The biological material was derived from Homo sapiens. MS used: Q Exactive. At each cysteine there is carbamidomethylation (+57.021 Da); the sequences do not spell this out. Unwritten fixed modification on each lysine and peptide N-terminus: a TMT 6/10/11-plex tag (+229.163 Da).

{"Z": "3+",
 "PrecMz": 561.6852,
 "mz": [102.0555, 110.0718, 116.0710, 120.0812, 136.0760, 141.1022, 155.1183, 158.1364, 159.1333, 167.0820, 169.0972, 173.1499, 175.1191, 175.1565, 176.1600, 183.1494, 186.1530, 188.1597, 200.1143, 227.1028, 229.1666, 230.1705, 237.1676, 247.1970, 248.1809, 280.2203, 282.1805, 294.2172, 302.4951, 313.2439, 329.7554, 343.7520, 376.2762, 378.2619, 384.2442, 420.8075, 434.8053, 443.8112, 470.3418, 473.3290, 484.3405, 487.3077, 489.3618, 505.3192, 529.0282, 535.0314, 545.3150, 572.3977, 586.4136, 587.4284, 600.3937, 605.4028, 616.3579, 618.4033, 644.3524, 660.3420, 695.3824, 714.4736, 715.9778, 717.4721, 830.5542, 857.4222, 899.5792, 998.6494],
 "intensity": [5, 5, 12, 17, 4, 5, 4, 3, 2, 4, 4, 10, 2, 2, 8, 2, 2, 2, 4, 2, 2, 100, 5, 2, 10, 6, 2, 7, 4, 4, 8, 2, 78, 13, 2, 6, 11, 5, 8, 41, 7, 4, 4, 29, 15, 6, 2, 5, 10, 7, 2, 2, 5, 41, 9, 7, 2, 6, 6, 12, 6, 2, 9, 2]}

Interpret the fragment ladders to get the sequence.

Neutral precursor mass: 1682.034 Da, from m/z 561.6852 at charge 3+.

Beginning at water plus a proton (19.018), read the y ions from the C-terminus:
y1 376.2762: +357.2584 = K(+229.16)
y2 505.3192: +129.0430 = E
y3 618.4033: +113.0841 = L/I
y4 717.4721: +99.0688 = V
y5 830.5542: +113.0821 = L/I
Final y -> MH+: 852.49 = a stretch that the mass alone does not identify

What the steps support is [852.49]LVLEK; they leave the rest open. L = Leu or Ile.

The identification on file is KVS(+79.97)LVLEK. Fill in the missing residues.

852.49 Da is (+229.16)-K(+229.16)VS(+79.97), whose residues add up to 852.488.
Peptide mass: 1682.035 Da (calculated).

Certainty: confident
Assigned peaks:
Imm-E: 102.0555
cleaved tag: 230.1705
b1^2: 294.2172
b2^2: 343.7520
y1: 376.2762
b3-H3PO4^2: 378.2619
b4-H3PO4^2: 434.8053
b5-H3PO4^2: 484.3405
y2-H2O: 487.3077
y2: 505.3192
precursor-H3PO4^3: 529.0282
b1: 587.4284
y3-H2O: 600.3937
b7-H3PO4^2: 605.4028
y3: 618.4033
y4: 717.4721
y5: 830.5542
y6-H3PO4: 899.5792
y7-H3PO4: 998.6494